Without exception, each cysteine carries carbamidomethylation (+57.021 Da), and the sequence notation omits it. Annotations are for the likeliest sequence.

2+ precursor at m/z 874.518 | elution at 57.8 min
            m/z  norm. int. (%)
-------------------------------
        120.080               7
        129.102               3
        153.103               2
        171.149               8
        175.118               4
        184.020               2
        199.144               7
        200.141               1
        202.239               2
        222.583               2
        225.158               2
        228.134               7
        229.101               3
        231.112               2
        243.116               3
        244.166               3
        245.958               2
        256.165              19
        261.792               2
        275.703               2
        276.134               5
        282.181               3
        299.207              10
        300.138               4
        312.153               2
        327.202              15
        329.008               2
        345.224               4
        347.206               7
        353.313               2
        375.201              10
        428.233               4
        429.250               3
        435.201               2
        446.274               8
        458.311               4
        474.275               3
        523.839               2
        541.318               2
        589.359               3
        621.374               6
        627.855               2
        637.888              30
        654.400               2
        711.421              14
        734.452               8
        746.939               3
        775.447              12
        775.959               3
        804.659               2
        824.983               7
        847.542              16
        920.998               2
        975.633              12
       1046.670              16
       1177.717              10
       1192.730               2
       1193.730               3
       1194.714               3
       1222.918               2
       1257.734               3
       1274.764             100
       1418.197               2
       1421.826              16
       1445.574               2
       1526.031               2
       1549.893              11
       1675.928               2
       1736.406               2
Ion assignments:
- 175.118: y1
- 345.224: y3
- 458.311: y4
- 621.374: y5
- 734.452: y6
- 847.542: y7
- 975.633: y8
- 1046.670: y9
- 523.839: y9++
- 1177.717: y10
- 589.359: y10++
- 1274.764: y11
- 637.888: y11++
- 1421.826: y12
- 711.421: y12++
- 746.939: y13++
- 1549.893: y14
- 775.447: y14++
- 824.983: y15++
- 199.144: b2
- 256.165: b3
- 327.202: b4
- 474.275: b5
- 1257.734: y11-NH3
- 171.149: a2
- 299.207: a4
- 446.274: a5
- 200.141: int(AK)
- 228.134: int(VGA)
- 229.101: int(PM)
- 276.134: int(GAF)
- 300.138: int(PMA)
- 375.201: int(VGAF)
- 428.233: int(PMAK)
- 541.318: int(PMAKL)
- 654.400: int(PMAKLL)
- 120.080: immonium F
Candidate: VVGAFPMAKLLYLGIR, 0.99
PTMs: none
Theoretical neutral mass: 1747.0219 Da
Intensity explained: 84%
Bonds covered: 14 of 15
Precursor neutral mass: 1747.021 Da
Stretches of unproven order: G14-I15

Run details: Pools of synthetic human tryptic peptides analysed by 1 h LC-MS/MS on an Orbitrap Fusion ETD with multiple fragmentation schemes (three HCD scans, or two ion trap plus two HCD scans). Experimental condition: run type: standard. Fragmentation by HCD. These are synthetic peptides, not a digest.